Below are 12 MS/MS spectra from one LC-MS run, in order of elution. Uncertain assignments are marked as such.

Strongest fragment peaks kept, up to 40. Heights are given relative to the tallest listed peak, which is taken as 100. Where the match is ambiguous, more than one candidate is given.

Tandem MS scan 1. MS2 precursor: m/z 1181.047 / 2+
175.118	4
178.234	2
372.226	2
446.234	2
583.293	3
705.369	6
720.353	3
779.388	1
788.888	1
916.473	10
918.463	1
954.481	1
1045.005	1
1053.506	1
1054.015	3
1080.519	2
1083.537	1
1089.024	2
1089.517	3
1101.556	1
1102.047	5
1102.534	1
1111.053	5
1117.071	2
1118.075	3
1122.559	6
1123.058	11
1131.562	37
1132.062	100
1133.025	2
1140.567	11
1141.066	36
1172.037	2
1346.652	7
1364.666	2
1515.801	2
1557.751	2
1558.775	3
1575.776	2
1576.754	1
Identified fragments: 175.12 y1, 446.23 y4, 583.29 y5, 720.35 y6, 916.47 y8, 705.37 b7, 1557.75 y15-H3PO4, 1346.65 b14-H3PO4, 1131.56 prec-H3PO4 2+, 1172.04 prec-NH3 2+, 1132.06 prec-H3PO4 2+ M+1
Proposed peptide: LSYAGGRPPSYAGS[Phospho]PVHHAAER selected as M+1 [favoured, 70%] or LSYAGGRPPS[Phospho]YAGSPVHHAAER selected as M+1 [outside chance, 15%]
The site of the modification is ambiguous.
Protein match: SRC kinase signaling inhibitor 1 (Srcin1, Q9QWI6) | Measured neutral mass: 2360.079 Da (M+1 peak)

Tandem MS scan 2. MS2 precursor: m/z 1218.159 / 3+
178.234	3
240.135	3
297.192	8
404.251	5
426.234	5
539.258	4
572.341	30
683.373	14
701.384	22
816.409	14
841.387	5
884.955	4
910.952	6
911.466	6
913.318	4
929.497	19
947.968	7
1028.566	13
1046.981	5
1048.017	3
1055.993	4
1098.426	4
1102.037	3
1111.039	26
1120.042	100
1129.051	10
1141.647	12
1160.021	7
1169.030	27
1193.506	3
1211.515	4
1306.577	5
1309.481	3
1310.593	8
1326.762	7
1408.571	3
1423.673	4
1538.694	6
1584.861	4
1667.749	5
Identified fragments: 539.26 y5, 841.39 y8, 1306.58 y12
Proposed peptide: QGGY[Phospho]SSQSNYSSPGSSQSYSGPASSYQSSQGGYSR selected as M+2 [outside chance, 10%] or QGGYSSQSNY[Phospho]SSPGSSQSYSGPASSYQSSQGGYSR selected as M+2 [outside chance, 10%] or QGGYSSQSNYSS[Phospho]PGSSQSYSGPASSYQSSQGGYSR selected as M+2 [outside chance, 5%] or QGGYSSQSNYSSPGSSQSY[Phospho]SGPASSYQSSQGGYSR selected as M+2 [outside chance, 5%] or none of these [favoured, 70%]
The site of the modification is ambiguous.
Measured neutral mass: 3651.455 Da (M+2 peak)

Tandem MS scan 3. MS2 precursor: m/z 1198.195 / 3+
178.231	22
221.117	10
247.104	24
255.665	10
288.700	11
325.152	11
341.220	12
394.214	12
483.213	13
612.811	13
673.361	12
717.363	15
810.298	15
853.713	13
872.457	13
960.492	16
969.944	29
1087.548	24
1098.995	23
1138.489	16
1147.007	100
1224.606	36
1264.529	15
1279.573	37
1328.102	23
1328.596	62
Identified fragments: 673.36 y7, 872.46 y9, 1087.55 y12, 1224.61 y13, 612.81 y13 2+, 969.94 y19 2+, 1147.01 y22 2+, 1279.57 y25 2+, 1328.10 y26 2+, 1138.49 y22-NH3 2+, 325.15 b4-H3PO4, 1328.60 y26 2+ M+1
Proposed peptide: GT[Phospho]PSGTPATSPPPAPPC[Carbamidomethyl]PQDDC[Carbamidomethyl]VHGSAAQASATAPR selected as M+1 [outside chance, 25%] or GTPSGT[Phospho]PATSPPPAPPC[Carbamidomethyl]PQDDC[Carbamidomethyl]VHGSAAQASATAPR selected as M+1 [outside chance, 25%] or GTPSGTPATS[Phospho]PPPAPPC[Carbamidomethyl]PQDDC[Carbamidomethyl]VHGSAAQASATAPR selected as M+1 [outside chance, 20%] or GTPS[Phospho]GTPATSPPPAPPC[Carbamidomethyl]PQDDC[Carbamidomethyl]VHGSAAQASATAPR selected as M+1 [outside chance, 10%] or none of these [outside chance, 20%]
The site of the modification is ambiguous.
Protein match: Hamartin (Tsc1, Q9EP53) | Measured neutral mass: 3591.563 Da (M+1 peak)

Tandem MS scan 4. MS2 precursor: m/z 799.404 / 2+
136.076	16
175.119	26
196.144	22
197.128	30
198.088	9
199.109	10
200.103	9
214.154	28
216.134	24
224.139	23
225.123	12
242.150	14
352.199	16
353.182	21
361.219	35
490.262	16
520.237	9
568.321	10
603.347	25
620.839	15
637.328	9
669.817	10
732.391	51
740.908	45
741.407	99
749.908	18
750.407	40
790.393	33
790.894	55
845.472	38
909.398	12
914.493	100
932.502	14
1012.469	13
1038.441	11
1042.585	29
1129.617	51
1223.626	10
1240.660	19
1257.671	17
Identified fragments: 175.12 y1, 361.22 y3, 490.26 y4, 603.35 y5, 732.39 y6, 845.47 y7, 1012.47 y8, 242.15 b2, 914.49 y8-H3PO4, 1042.59 y9-H3PO4, 1129.62 y10-H3PO4, 1257.67 y11-H3PO4, 669.82 y11-NH3 2+, 224.14 b2-H2O, 225.12 b2-NH3, 352.20 b3-H2O, 353.18 b3-NH3, 214.15 a2, 749.91 prec-H3PO4 2+, 790.39 prec-NH3 2+, 216.13 int SK, 750.41 prec-H3PO4 2+ M+1, 790.89 prec-NH3 2+ M+1
Proposed peptide: QLQSKS[Phospho]IELESVR selected as M+1 [secure, 99%]
Modified residues: phosphorylation on S6 | Protein match: Neurofilament medium polypeptide (Nefm, P08553) | Measured neutral mass: 1596.793 Da (M+1 peak) | Order taken from the database: Q1-L2, Q3-K5, S11-V12

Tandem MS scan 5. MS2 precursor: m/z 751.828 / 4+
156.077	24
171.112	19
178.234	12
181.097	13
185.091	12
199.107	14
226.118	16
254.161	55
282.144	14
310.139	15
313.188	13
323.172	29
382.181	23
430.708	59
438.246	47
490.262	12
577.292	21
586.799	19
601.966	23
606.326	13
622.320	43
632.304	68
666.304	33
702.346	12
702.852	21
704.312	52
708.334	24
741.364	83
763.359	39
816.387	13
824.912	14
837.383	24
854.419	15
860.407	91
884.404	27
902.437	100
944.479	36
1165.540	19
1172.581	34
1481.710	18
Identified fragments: 490.26 y4, 577.29 y5, 708.33 y6, 837.38 y7, 181.10 b2-H3PO4, 310.14 b3-H3PO4
Proposed peptide: T[Phospho]PEGRASPALGSGHHDGSGDSLEMSSLDR selected as M+1 [outside chance, 35%] or TPEGRAS[Phospho]PALGSGHHDGSGDSLEMSSLDR selected as M+1 [outside chance, 20%] or none of these [uncertain, 45%]
The site of the modification is ambiguous.
Measured neutral mass: 3003.283 Da (M+1 peak)

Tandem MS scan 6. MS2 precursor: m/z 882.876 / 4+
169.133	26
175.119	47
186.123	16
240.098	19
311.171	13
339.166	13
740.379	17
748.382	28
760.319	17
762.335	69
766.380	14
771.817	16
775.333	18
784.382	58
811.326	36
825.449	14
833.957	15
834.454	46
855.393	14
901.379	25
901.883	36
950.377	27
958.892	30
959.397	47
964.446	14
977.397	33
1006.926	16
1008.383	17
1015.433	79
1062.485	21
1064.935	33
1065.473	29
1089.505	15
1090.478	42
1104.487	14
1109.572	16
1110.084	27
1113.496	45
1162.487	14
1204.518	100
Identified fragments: 175.12 y1, 760.32 y6, 811.33 y13 2+, 950.38 y15 2+, 1162.49 y19 2+, 775.33 y19 3+, 977.40 b9, 1090.48 b10, 1204.52 b11, 762.34 y13-H3PO4 2+, 901.38 y15-H3PO4 2+, 958.89 y16-H3PO4 2+, 1015.43 y17-H3PO4 2+, 1113.50 y19-H3PO4 2+, 959.40 b9-H2O, 1062.49 a10, 311.17 int NPV, 901.88 y15-H3PO4 2+ M+1
Proposed peptide: DSFDDRGPSLNPVLDYDHGSRS[Phospho]QESGYYDR selected as M+1 [uncertain, 40%] or DSFDDRGPSLNPVLDYDHGS[Phospho]RSQESGYYDR selected as M+1 [outside chance, 35%] or DSFDDRGPSLNPVLDYDHGSRSQES[Phospho]GYYDR selected as M+1 [outside chance, 15%]
The site of the modification is ambiguous.
Measured neutral mass: 3527.475 Da (M+1 peak)

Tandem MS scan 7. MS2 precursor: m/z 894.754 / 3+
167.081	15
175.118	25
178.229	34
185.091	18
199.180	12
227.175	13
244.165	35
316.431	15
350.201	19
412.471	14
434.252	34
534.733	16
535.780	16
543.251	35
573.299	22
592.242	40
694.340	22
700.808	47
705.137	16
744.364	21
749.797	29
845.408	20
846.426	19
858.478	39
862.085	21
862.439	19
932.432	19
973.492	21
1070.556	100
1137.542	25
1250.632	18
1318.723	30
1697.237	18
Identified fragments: 175.12 y1, 858.48 y8, 973.49 y9, 1070.56 y10, 535.78 y10 2+, 350.20 b6 2+, 534.73 b9 2+, 592.24 b10 2+, 749.80 b12 2+, 543.25 b10-H3PO4 2+, 700.81 b12-H3PO4 2+, 244.17 a3
Proposed peptide: TLGRRDS[Phospho]SDDWEIPDGQITVGQR selected as M+1 [uncertain, 40%] or TLGRRDSS[Phospho]DDWEIPDGQITVGQR selected as M+1 [outside chance, 35%] or T[Phospho]LGRRDSSDDWEIPDGQITVGQR selected as M+1 [outside chance, 15%]
The site of the modification is ambiguous.
Protein match: Serine/threonine-protein kinase B-raf (Braf, P28028) | Measured neutral mass: 2681.240 Da (M+1 peak)

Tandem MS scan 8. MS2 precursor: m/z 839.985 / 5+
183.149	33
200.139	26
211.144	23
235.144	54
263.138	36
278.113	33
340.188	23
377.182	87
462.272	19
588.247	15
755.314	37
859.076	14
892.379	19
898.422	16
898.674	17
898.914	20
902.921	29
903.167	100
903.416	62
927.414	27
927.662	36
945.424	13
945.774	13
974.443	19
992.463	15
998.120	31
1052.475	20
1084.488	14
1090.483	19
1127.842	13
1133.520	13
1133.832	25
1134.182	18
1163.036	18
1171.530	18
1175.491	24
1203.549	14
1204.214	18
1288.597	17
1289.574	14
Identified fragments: 755.31 y7, 892.38 y8, 1175.49 y11, 588.25 y11 2+, 1288.60 y12, 1171.53 y21 2+, 1203.55 y32 3+, 263.14 b2, 377.18 b3, 927.41 b16 2+, 1163.04 y21-NH3 2+, 235.14 a2, 340.19 int PLE
Proposed peptide: VYNIPLENY[Phospho]ASGSDHLGSHERPDKFLGPEHGMSSMSR selected as M+1 [outside chance, 20%] or VYNIPLENYAS[Phospho]GSDHLGSHERPDKFLGPEHGMSSMSR selected as M+1 [outside chance, 15%] or VYNIPLENYASGS[Phospho]DHLGSHERPDKFLGPEHGMSSMSR selected as M+1 [outside chance, 15%] or VYNIPLENYASGSDHLGS[Phospho]HERPDKFLGPEHGMSSMSR selected as M+1 [outside chance, 5%] or none of these [uncertain, 45%]
The site of the modification is ambiguous.
Measured neutral mass: 4194.889 Da (M+1 peak)

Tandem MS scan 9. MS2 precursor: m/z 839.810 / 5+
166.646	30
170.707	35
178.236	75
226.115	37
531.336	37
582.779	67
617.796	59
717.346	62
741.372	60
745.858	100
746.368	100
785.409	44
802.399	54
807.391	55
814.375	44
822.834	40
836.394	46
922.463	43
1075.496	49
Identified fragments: 807.39 b6, 617.80 b10 2+, 717.35 b12 2+, 745.86 b13 2+, 802.40 b14 2+
Proposed peptide: RQQHEQLNEAAQGILTGPGDMS[Phospho]PSASQVHKDLQSISQK selected as M+1 [outside chance, 35%] or RQQHEQLNEAAQGILTGPGDMSPS[Phospho]ASQVHKDLQSISQK selected as M+1 [outside chance, 5%] or RQQHEQLNEAAQGILTGPGDMSPSAS[Phospho]QVHKDLQSISQK selected as M+1 [outside chance, 5%] or RQQHEQLNEAAQGILT[Phospho]GPGDMSPSASQVHKDLQSISQK selected as M+1 [outside chance, 5%] or none of these [uncertain, 50%]
The site of the modification is ambiguous.
Measured neutral mass: 4194.014 Da (M+1 peak)

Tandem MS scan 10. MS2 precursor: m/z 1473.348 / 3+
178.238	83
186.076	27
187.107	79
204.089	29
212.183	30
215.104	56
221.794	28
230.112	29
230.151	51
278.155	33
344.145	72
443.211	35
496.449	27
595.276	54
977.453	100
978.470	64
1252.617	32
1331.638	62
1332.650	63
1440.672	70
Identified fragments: 278.16 y2, 595.28 y5, 977.45 y9, 1331.64 y12, 215.10 b2, 344.15 b3, 187.11 a2, 230.15 int TK, 1332.65 y12 M+1
Proposed peptide: DVEMGNS[Phospho]VIEENEMKKPYQLIAQDNEPEKPVADSETKM selected as M+2 [uncertain, 40%] or DVEMGNS[Phospho]VIEENEMKKPYQLIAQDN[Deamidated]EPEKPVADSETKM selected as M+1 [outside chance, 5%] or none of these [uncertain, 55%]
Deamidation and a 13C precursor both add about 1 Da.
Measured neutral mass: 4417.022 Da (M+2 peak)

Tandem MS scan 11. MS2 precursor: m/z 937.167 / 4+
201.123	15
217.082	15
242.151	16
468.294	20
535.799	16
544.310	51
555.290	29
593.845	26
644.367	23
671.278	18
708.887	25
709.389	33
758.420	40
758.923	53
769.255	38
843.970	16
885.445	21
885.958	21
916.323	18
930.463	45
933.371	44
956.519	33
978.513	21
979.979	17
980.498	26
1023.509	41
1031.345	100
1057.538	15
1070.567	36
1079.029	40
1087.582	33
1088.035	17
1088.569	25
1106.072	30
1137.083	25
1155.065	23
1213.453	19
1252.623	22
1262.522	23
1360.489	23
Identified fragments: 468.29 y4, 544.31 y9 2+, 593.85 y10 2+, 644.37 y11 2+, 708.89 y12 2+, 758.42 y13 2+, 769.26 b7, 916.32 b8, 1031.35 b9, 1360.49 b12, 535.80 y9-NH3 2+, 930.46 y16-H3PO4 2+, 1023.51 y18-H3PO4 2+, 671.28 b7-H3PO4, 933.37 b9-H3PO4, 1213.45 b11-H2O, 1262.52 b12-H3PO4, 201.12 int IS, 217.08 int SE, 242.15 int IQ, 709.39 y12 2+ M+1, 758.92 y13 2+ M+1
Proposed peptide: RGS[Phospho]DASDFDISEIQSVC[Carbamidomethyl]S[Phospho]DVETVPQTHRPVPR selected as M+1 [uncertain, 60%] or RGSDAS[Phospho]DFDISEIQSVC[Carbamidomethyl]S[Phospho]DVETVPQTHRPVPR selected as M+1 [outside chance, 20%] or RGS[Phospho]DASDFDISEIQS[Phospho]VC[Carbamidomethyl]SDVETVPQTHRPVPR selected as M+1 [outside chance, 5%] or none of these [outside chance, 15%]
The site of the modification is ambiguous.
Protein match: Dystonin (Dst, Q91ZU6) | Measured neutral mass: 3744.639 Da (M+1 peak)

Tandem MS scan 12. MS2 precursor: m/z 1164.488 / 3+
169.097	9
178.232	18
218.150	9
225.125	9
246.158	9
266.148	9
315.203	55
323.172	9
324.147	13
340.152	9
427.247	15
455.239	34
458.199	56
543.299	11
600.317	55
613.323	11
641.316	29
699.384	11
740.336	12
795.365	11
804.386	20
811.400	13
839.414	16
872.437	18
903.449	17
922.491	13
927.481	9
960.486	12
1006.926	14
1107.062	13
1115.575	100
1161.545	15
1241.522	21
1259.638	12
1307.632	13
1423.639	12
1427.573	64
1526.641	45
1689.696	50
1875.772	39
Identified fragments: 218.15 y2, 315.20 y3, 543.30 y5, 600.32 y6, 699.38 y7, 458.20 b4, 740.34 b7, 455.24 y9-H2O 2+
Proposed peptide: GREDPGQVS[Phospho]SFFN[Deamidated]SEEAESGEDEDIVGPMPAK [outside chance, 30%] or GREDPGQVSSFFNSEEAES[Phospho]GEDEDIVGPMPAK selected as M+1 [outside chance, 25%] or GREDPGQVSS[Phospho]FFNSEEAESGEDEDIVGPMPAK selected as M+1 [outside chance, 15%] or GREDPGQVSSFFNS[Phospho]EEAESGEDEDIVGPMPAK selected as M+1 [outside chance, 10%] or none of these [outside chance, 20%]
Measured neutral mass: 3490.442 Da

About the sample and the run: The biological material was derived from Mus musculus. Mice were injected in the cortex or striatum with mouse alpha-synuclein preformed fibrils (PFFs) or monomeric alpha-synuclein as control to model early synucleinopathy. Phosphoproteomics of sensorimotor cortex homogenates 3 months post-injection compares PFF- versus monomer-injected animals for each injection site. Sample conditions: strain: C57; material: sensorimotor cortex homogenate; treatment: alpha-synuclein preformed fibrils; time: 3 months post-injection; extract: phosphopeptide enrichment (PolyMAC). The protease used was trypsin. The mass spectrometer used was Orbitrap Fusion Lumos, with HCD as the fragmentation method.